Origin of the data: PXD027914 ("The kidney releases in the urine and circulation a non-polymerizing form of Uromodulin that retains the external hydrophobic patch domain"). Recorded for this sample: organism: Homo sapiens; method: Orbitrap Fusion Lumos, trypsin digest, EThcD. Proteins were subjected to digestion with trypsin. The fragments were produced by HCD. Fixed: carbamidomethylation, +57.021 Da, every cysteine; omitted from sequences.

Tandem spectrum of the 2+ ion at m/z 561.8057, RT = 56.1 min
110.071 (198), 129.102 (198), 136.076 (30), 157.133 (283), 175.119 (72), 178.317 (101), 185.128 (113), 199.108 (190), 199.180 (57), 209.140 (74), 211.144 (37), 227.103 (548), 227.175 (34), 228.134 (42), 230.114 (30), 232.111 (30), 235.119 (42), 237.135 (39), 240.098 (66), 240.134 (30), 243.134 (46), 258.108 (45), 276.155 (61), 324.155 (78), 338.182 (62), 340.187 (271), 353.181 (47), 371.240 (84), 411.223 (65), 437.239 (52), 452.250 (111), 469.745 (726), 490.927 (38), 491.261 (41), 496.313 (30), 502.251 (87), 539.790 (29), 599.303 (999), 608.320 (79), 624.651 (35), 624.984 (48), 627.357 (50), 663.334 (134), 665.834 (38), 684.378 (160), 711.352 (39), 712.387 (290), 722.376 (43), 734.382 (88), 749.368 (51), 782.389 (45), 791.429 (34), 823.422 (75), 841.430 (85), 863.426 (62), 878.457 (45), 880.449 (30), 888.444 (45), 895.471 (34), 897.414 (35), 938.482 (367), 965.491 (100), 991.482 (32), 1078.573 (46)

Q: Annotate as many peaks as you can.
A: 276.155 is y2, 502.251 is y4, 599.303 is y5, 712.387 is y6, 841.430 is y7, 938.482 is y8, 469.745 is y8(2+), 185.128 is b2, 411.223 is b4, 823.422 is y7-H2O, 157.133 is a2, 199.108 is int(PE-CO), 211.144 is int(LP), 227.103 is int(PE), 243.134 is int(EL), 324.155 is int(PPE), 340.187 is int(LPE), 437.239 is int(PELP), 452.250 is int(PPEK), 663.334 is int(PELPPE)

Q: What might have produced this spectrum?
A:
1) ALPELPPEKE (99%)

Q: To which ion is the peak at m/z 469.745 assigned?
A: The m/z 469.745 peak is y8(2+), meaning the last 8 residues (PELPPEKE), charge 2+.

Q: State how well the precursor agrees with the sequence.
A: Expected m/z 561.8057; deviation 0.0 ppm.

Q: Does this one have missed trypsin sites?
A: 1 in total, after K9.

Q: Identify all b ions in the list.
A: b2 and b4.